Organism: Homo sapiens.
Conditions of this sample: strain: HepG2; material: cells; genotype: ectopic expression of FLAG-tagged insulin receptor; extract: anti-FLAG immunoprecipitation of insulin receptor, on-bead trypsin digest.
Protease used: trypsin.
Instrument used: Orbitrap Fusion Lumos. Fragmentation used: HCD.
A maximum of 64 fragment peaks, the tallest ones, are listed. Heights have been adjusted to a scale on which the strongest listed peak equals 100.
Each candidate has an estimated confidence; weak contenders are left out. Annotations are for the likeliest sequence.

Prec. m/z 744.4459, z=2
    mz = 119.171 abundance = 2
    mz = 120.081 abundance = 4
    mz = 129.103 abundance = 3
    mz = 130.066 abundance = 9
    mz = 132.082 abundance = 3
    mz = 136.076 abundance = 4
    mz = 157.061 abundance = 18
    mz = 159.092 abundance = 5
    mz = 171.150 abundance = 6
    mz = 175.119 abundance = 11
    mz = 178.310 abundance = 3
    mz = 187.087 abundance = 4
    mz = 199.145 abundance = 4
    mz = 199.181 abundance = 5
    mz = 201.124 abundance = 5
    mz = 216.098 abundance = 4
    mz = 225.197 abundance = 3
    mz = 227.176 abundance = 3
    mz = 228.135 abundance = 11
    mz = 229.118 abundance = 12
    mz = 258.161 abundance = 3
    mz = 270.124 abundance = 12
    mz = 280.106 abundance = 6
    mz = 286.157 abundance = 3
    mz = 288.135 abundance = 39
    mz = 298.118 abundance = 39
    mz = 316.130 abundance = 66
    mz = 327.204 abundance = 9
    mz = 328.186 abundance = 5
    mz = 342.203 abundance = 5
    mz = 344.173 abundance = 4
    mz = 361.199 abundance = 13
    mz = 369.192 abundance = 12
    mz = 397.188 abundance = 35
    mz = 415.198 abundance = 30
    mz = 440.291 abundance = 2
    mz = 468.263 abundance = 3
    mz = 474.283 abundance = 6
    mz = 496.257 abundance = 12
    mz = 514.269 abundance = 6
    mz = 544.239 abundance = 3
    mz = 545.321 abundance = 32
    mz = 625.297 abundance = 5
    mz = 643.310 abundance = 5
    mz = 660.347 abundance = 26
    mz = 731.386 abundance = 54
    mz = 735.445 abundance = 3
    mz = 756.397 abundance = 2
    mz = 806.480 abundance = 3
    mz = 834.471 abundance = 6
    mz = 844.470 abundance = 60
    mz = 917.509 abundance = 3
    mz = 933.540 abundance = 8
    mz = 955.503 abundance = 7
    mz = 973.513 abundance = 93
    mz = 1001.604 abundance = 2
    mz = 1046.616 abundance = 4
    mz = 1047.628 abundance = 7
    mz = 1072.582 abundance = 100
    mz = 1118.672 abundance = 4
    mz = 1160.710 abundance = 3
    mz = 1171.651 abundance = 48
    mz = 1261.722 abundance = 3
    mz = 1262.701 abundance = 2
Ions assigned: no ion series assigned
Suggested sequence: not identified
Observed mass: 1486.877 Da